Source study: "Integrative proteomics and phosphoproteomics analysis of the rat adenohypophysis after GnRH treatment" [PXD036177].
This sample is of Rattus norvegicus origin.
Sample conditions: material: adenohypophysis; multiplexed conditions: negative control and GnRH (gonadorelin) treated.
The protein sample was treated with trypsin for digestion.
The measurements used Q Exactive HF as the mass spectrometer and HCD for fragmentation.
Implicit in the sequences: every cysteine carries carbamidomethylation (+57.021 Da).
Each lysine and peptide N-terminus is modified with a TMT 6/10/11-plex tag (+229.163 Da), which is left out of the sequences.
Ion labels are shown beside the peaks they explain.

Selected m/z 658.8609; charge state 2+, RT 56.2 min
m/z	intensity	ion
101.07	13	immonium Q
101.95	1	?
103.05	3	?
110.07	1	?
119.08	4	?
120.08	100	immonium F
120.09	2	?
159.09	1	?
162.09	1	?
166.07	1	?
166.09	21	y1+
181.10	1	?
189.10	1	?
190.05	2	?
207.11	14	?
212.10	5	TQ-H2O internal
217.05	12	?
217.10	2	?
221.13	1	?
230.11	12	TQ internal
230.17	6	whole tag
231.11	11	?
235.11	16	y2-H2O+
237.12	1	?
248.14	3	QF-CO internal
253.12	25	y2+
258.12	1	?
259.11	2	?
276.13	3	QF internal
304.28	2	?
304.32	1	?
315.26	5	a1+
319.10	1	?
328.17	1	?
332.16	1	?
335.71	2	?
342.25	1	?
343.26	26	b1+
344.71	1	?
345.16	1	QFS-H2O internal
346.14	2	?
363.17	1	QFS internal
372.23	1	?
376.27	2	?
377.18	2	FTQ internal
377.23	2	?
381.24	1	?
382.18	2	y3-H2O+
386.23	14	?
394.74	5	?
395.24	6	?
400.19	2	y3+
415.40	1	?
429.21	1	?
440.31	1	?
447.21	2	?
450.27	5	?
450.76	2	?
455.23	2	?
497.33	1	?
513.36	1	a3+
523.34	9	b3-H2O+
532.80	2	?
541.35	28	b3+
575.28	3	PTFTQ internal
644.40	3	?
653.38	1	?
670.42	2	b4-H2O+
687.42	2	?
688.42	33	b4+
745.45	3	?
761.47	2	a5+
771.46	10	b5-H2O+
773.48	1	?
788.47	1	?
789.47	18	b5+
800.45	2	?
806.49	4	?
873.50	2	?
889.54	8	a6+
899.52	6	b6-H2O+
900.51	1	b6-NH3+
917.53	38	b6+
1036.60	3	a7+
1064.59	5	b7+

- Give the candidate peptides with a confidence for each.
  LPTFTQFSF
Match confidence: 99%

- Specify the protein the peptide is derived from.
  N(4)-(Beta-N-acetylglucosaminyl)-L-asparaginase (Aga, P30919), residues 319 to 327.